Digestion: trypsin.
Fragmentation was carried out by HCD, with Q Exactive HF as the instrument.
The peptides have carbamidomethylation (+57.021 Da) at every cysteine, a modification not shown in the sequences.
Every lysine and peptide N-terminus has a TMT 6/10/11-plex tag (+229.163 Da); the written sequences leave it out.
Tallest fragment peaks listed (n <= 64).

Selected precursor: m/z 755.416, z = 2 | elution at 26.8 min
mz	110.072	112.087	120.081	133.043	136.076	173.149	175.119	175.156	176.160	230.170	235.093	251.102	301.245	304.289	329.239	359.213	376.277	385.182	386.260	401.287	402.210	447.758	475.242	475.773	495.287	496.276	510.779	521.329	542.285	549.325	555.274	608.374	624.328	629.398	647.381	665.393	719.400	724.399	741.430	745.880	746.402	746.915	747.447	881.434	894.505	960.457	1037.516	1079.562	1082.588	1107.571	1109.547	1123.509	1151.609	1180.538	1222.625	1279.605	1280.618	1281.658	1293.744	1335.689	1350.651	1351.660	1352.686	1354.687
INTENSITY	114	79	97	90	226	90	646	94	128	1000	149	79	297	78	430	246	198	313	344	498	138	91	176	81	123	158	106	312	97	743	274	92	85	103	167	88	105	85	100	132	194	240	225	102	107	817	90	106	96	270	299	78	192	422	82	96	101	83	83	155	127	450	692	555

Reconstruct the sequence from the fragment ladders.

The 2+ precursor ion, m/z 755.416, has neutral mass 1508.817 Da.

y series, C-terminal residue first, counted from water plus a proton (19.018):
y1 175.119: +156.101 = R
y3 401.287: +226.168 = possibly L/I + L/I
y5 629.398: +228.111 = a gap that could be D + L/I, or E + V, or M + P
y? 1151.609: +522.211 = a gap of unknown composition
Interval from the last y ion to the full peptide (MH+): 358.22 = E with the terminal +229.16

b series, N-terminal end first, starting from the mass of a proton (1.007):
b1 359.213: +358.206 = E with the terminal +229.16
b2 496.276: +137.063 = H
b3 624.328: +128.052 = Q
b5 881.434: +257.106 = a gap that could be A + W, or E + Q
b7 1109.547: +228.113 = a gap that could be D + L/I, or E + V, or M + P
b8 1222.625: +113.078 = L/I
Gap between the last b ion and the whole peptide (MH+, less water): 269.19 = a gap that could be L/I + R

From b 1222.625, y 175.119 and the neutral mass: 113.09 = L/I

These singly charged ions give only part of the sequence: EHQ[gap 257.106][gap 228.113]LLR. Mass does not tell L from I, so L stands for either.

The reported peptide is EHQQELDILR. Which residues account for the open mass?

257.106: QE, 257.101 by calculation
228.113: LD, 228.111 by calculation
Total: 1508.815 Da calculated, 1508.817 Da from the precursor.

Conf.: 99%
Ion assignments: 110.072 immonium H | 112.087 immonium R-NH3 | 175.119 y1 | 230.170 intact tag | 359.213 b1 | 401.287 y3 | 496.276 b2 | 555.274 b7^2 | 624.328 b3 | 629.398 y5 | 746.402 precursor-H2O^2 | 881.434 b5 | 1109.547 b7 | 1151.609 y9 | 1222.625 b8